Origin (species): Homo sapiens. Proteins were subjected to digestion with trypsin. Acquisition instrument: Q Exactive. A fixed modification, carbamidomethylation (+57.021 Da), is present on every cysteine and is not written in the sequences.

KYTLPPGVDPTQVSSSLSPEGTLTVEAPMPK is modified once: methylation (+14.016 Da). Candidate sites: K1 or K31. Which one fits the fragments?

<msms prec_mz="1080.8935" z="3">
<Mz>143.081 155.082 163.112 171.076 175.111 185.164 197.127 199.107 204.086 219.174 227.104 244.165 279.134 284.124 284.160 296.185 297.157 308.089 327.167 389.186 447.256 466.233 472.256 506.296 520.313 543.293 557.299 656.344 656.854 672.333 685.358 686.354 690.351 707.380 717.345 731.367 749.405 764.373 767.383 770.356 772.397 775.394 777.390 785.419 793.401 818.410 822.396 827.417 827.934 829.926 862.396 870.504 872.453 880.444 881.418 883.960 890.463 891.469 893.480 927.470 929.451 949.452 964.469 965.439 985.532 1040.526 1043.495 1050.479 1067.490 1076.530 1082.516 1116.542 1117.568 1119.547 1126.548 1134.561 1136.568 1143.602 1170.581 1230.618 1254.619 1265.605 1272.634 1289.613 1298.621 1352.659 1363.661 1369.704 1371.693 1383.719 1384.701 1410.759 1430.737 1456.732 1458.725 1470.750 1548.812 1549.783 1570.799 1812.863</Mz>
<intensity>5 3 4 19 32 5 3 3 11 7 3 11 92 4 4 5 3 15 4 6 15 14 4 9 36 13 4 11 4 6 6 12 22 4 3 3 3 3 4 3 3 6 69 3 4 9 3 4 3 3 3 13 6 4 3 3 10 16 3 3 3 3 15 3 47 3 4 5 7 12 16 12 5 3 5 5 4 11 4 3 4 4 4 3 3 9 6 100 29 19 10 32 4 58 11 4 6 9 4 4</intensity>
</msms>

It is K1, and not K31, that fits b4 at 520.313, b9 at 985.532 and y14 at 1456.732. The site is K1, that is, K[+14.0157]YTLPPGVDPTQVSSSLSPEGTLTVEAPMPK.

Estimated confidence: 85%
Fragment annotation:
1369.704  y13
1456.732  y14
985.532  b9
520.313  b4
1410.759  b13
543.293  y5
870.504  b8
1143.602  y11
244.165  y2
656.344  b12++
1549.783  y30++
1352.659  y13-NH3
872.453  y8
685.358  y13++
672.333  y6
827.417  b16-H2O++
284.124  internal PEG
1254.619  y12-H2O
472.256  y4
1272.634  y12
327.167  internal PTQ
1119.547  b22-H2O++
883.960  b17-H2O++
927.470  b18-H2O++
1040.526  b20-H2O++
749.405  b14++
785.419  y15++